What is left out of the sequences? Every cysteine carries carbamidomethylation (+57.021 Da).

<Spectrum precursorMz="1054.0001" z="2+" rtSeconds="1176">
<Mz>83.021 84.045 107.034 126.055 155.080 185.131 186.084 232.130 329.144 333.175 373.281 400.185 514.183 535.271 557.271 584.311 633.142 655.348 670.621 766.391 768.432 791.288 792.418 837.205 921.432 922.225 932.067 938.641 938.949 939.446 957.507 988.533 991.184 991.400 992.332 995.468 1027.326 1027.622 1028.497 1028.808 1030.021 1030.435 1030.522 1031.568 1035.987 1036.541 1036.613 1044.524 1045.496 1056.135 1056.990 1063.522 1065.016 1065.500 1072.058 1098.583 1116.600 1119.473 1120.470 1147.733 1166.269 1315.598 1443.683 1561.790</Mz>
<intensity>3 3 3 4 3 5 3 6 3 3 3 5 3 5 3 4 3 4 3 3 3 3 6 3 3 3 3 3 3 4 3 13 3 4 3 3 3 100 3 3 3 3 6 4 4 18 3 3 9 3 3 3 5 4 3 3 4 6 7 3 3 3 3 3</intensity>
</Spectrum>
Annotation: {"232.130": "y2", "333.175": "y3", "535.271": "y5", "792.418": "y7", "988.533": "y9", "1116.600": "y10", "1561.790": "y14", "155.080": "b2", "791.288": "b7", "991.400": "b9", "1119.473": "b10", "1315.598": "b12", "1443.683": "b13", "995.468": "b18²⁺", "1098.583": "y10-H2O", "1045.496": "precursor-NH3²⁺", "84.045": "imm. E-H2O", "1120.470": "b10 isotope"}
Candidate peptides:
#1 GPMMEMNSIQPVKETTTNV - near certain, 99%
Mods: none | Calculated monoisotopic mass: 2105.9795 Da | Error: +2.9 ppm | Intensity explained: 25% | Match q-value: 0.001 | Observed mass: 2105.986 Da | Residues whose order the peaks leave open: G1-P2, M3-E5, M6-N7, S8-I9, P11-V12

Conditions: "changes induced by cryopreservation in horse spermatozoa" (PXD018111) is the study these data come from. The sample under study is from Equus caballus. Digestion enzyme: trypsin. Peptide fragmentation: CID.